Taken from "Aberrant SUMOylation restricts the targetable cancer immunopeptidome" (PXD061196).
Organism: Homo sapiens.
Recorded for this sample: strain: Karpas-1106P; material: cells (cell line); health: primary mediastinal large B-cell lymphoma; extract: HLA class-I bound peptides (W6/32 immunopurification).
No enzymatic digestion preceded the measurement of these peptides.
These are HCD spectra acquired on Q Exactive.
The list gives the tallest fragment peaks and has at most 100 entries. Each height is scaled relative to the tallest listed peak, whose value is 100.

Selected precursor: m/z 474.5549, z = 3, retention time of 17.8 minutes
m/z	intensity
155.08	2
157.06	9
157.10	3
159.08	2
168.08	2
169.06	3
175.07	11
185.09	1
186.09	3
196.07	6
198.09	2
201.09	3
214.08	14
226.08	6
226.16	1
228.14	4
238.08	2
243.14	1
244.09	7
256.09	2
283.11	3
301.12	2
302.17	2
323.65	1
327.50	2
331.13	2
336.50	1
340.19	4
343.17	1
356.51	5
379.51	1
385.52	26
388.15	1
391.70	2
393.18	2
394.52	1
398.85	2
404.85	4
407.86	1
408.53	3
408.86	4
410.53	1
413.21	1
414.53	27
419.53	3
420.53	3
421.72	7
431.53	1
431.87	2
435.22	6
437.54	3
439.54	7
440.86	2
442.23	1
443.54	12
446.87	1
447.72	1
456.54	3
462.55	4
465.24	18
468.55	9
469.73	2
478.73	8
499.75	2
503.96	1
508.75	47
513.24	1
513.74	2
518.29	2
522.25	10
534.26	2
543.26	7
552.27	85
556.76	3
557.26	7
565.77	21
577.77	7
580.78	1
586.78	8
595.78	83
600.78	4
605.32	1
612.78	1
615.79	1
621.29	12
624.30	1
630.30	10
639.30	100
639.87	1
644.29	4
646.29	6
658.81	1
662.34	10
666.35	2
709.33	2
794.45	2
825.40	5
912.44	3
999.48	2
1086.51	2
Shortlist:
1. GSSSSSSYGSGRRF (99%)
Modifications: none
Monoisotopic mass: 1420.6331 Da
Mass error: +6.8 ppm
Matched intensity: 60%
Cleavages seen: 7 of 13
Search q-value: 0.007
Precursor neutral mass: 1420.643 Da
Stretches of unproven order: G1-S2, G9-F14
Peak annotations:
ion	m/z
SS-H2O internal	157.06
SS internal	175.07
b3-H2O	214.08
b4-H2O	301.12
y6 2+	340.19
b5-H2O	388.15
y7-NH3 2+	413.21
y7 2+	421.72
y8 2+	465.24
parent-H2O 3+	468.55
y9-H2O 2+	499.75
y9 2+	508.75
y4-NH3	518.29
y10-H2O 2+	543.26
y10 2+	552.27
y11-H2O 2+	586.78
y11 2+	595.78
y5-NH3	605.32
y12-H2O 2+	630.30
y12 2+	639.30
y6-NH3	662.34
y7-NH3	825.40
y8-NH3	912.44
y9-NH3	999.48
y10-NH3	1086.51